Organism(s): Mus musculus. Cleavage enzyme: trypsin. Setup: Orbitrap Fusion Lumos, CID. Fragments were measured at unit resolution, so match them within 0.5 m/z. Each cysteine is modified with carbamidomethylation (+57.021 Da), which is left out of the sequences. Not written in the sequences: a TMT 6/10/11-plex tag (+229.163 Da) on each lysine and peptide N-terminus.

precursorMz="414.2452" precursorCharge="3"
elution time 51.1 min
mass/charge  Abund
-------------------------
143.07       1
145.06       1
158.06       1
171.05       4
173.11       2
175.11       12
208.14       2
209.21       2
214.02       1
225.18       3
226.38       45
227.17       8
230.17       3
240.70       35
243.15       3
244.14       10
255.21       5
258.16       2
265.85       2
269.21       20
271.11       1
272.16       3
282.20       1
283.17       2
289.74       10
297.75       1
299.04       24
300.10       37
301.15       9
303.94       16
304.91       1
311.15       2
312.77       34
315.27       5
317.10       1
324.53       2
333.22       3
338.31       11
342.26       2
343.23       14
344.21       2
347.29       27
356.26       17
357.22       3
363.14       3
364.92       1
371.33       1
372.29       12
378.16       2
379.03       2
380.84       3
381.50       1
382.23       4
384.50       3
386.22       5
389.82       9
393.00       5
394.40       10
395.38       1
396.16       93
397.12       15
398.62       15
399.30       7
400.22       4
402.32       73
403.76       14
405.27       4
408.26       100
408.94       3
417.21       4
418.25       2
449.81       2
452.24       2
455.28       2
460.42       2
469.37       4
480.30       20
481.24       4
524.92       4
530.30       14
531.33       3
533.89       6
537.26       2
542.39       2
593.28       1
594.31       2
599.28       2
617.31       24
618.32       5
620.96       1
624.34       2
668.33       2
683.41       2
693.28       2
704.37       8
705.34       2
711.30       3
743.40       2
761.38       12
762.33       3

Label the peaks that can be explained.
m/z 175.11: y1
m/z 417.21: y3
m/z 530.30: y4
m/z 617.31: y5
m/z 704.37: y6
m/z 761.38: y7
m/z 343.23: b1
m/z 480.30: b2
m/z 240.70: b2^2
m/z 537.26: b3
m/z 269.21: b3^2
m/z 624.34: b4
m/z 312.77: b4^2
m/z 711.30: b5
m/z 356.26: b5^2
m/z 469.37: b7^2
m/z 533.89: b8^2
m/z 372.29: y7-18^2
m/z 347.29: b5-18^2
m/z 403.76: b6-18^2
m/z 315.27: a1
m/z 300.10: y8^3 or y5-18^2
m/z 408.26: precursor-18^3
m/z 481.24: b2 13C
m/z 531.33: y4 13C
m/z 618.32: y5 13C
m/z 705.34: y6 13C
m/z 762.33: y7 13C

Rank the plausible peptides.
{"LHGSSILER": "99%"}

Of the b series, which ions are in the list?
b1, b2, b3, b4, b5, b7 and b8.

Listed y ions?
y1, y3, y4, y5, y6 and y7.